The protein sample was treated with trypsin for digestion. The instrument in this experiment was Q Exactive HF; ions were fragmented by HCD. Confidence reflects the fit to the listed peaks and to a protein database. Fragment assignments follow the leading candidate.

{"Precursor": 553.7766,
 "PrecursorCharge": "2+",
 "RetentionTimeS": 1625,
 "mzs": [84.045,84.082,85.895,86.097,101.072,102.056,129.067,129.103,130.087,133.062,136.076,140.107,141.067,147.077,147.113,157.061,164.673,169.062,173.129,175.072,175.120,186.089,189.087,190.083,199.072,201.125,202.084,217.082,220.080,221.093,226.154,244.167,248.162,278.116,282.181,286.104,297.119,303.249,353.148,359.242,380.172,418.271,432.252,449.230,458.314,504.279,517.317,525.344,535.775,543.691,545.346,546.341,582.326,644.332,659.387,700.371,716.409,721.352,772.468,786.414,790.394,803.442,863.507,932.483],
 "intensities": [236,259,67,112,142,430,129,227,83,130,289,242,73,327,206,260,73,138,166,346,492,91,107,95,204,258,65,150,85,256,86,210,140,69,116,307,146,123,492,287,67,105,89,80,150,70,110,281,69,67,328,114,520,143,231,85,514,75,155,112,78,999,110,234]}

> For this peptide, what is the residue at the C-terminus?
R = arginine.

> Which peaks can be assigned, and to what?
84.045 is E-H2O immonium | 102.056 is E immonium | 147.077 is a2+ | 157.061 is b2-H2O+ | 175.072 is b2+ | 175.120 is y1+ | 286.104 is b3-H2O+ | 359.242 is y2+ | 458.314 is y3+ | 545.346 is y4+ | 659.387 is y5+ | 716.409 is y6+ | 786.414 is y7-NH3+ | 803.442 is y7+ | 932.483 is y8+

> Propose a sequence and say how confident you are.
SSESGNSVK(+56.03)R
Estimated confidence: 0.90
Other candidates: -